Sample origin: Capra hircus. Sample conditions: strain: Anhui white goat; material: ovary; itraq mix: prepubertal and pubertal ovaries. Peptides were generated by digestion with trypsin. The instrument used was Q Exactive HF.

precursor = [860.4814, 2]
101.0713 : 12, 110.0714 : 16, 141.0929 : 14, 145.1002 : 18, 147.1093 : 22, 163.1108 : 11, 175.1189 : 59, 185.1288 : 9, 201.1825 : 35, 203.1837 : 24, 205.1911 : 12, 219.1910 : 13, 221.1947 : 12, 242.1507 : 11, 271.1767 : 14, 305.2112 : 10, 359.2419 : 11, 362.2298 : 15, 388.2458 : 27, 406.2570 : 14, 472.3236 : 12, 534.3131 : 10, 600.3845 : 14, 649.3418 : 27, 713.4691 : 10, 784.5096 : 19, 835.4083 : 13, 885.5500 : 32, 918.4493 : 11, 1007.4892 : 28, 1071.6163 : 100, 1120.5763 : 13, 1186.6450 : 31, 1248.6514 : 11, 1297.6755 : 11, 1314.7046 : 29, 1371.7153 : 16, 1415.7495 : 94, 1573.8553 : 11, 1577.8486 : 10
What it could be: {"(+304.21)-TQDGETALQLAIR": "very high, 99%"}
Modified residues: an iTRAQ 8-plex tag on the N-terminus | Precursor error: +0.7 ppm | Intensity explained: 70% | Measured neutral mass: 1718.948 Da
Fragment ions: 175.1189: y1, 359.2419: y3, 472.3236: y4, 600.3845: y5, 713.4691: y6, 784.5096: y7, 885.5500: y8, 1071.6163: y10, 1186.6450: y11, 1314.7046: y12, 406.2570: b1, 534.3131: b2, 649.3418: b3, 835.4083: b5, 1007.4892: b7, 1120.5763: b8, 1248.6514: b9, 271.1767: y2-NH3, 1297.6755: y12-NH3, 918.4493: b6-H2O, 1415.7495: b11-NH3, 185.1288: internal AL, 242.1507: internal LQ, 101.0713: immonium Q, 305.2112: intact tag